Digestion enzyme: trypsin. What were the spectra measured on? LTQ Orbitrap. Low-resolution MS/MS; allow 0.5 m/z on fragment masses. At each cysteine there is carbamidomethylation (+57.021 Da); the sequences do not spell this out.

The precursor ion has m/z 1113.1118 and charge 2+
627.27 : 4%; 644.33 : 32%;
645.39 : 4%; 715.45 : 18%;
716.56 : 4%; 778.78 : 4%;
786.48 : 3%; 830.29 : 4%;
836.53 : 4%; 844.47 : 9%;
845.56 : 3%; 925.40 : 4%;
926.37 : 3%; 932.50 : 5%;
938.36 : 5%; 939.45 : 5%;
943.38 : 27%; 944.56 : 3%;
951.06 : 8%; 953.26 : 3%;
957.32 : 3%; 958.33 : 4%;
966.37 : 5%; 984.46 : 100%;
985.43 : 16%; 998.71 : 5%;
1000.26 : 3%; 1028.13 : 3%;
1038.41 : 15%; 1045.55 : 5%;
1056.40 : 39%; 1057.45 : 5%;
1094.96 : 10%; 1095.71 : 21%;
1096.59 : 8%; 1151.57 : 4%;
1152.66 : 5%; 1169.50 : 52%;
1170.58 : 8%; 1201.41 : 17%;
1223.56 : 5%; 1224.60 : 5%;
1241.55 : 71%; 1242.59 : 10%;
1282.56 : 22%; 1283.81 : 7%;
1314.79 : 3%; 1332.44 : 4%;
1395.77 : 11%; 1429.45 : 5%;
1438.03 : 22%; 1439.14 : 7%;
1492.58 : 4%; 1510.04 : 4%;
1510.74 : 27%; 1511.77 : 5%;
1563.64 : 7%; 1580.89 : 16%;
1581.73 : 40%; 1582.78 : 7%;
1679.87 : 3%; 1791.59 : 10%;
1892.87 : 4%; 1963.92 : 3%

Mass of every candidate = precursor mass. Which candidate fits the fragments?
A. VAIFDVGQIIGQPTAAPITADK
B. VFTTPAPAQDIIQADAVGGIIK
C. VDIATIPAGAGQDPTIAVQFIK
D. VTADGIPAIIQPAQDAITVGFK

Choice A (VAIFDVGQIIGQPTAAPITADK). How many b and y ions match? 19 for A, 4 for B, 2 for C and 2 for D.

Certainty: 99%
Identified fragments: 644.33 y_6, 715.45 y_7, 716.56 y_7 isotope, 786.48 y_8, 830.29 b_8, 925.40 b_9-H2O, 943.38 b_9, 944.56 b_9 isotope, 966.37 y_10-H2O, 984.46 y_10, 985.43 y_10 isotope, 1028.13 y_20++, 1038.41 b_10-H2O, 1056.40 b_10, 1057.45 b_10 isotope, 1151.57 y_12-H2O, 1169.50 y_12, 1170.58 y_12 isotope, 1223.56 b_12-H2O, 1224.60 b_12-NH3, 1241.55 b_12, 1242.59 b_12 isotope, 1282.56 y_13, 1395.77 y_14, 1510.74 b_15, 1511.77 b_15 isotope, 1580.89 y_16, 1581.73 b_16, 1582.78 b_16 isotope, 1679.87 y_17, 1892.87 b_19, 1963.92 b_20